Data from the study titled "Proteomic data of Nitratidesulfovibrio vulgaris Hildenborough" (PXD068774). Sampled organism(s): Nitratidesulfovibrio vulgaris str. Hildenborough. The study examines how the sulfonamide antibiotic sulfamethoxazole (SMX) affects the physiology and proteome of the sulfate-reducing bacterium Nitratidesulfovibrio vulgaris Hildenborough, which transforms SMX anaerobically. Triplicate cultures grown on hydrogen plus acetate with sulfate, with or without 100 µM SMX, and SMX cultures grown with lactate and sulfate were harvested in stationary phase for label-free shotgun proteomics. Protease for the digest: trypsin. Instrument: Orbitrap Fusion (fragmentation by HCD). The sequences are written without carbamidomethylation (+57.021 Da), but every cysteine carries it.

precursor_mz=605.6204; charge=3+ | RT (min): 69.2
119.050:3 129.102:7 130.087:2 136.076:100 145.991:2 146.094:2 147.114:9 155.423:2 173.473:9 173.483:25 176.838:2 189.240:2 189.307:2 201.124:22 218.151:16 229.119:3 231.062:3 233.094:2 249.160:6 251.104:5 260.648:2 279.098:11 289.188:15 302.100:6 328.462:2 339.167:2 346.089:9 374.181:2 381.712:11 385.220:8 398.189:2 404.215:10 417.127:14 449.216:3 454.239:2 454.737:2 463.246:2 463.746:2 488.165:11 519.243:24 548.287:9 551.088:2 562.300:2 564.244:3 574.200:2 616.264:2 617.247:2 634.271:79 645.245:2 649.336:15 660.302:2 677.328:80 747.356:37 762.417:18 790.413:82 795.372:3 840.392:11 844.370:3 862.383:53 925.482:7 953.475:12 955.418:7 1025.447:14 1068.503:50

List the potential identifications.
* LDRYELYDIDDDAAK, 0.99

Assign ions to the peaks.
147.114: y1 +K
218.151: y2 +A
289.188: y3 +A
404.215: y4 +D
519.243: y5 +D
634.271: y6 +D
747.356: y7 +I
374.181: y7^2
862.383: y8 +D
1025.447: y9 +Y
229.119: b2 +LD
385.220: b3 +R
548.287: b4 +Y
677.328: b5 +E
339.167: b5^2
790.413: b6 +L
953.475: b7 +Y
1068.503: b8 +D
129.102: y1-H2O
130.087: y1-NH3
616.264: y6-H2O
617.247: y6-NH3
844.370: y8-H2O
660.302: b5-NH3
201.124: a2
649.336: a5
762.417: a6
925.482: a7
231.062: DD internal
251.104: YD-CO internal
279.098: YD internal
302.100: DDA internal
346.089: DDD internal
417.127: DDDA internal
449.216: RYE internal
562.300: RYEL internal
564.244: DRYE internal
136.076: Y immonium

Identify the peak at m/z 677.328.
Identity of m/z 677.328: b5 - the first 5 residues (LDRYE), charge 1+.

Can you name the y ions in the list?
y1, y2, y3, y4, y5, y6, y7, y8 and y9.

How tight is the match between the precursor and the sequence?
Theoretical m/z 605.6196; mass error +1.3 ppm.

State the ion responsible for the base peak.
Peak m/z 136.076 -> Y immonium: the immonium ion of tyrosine.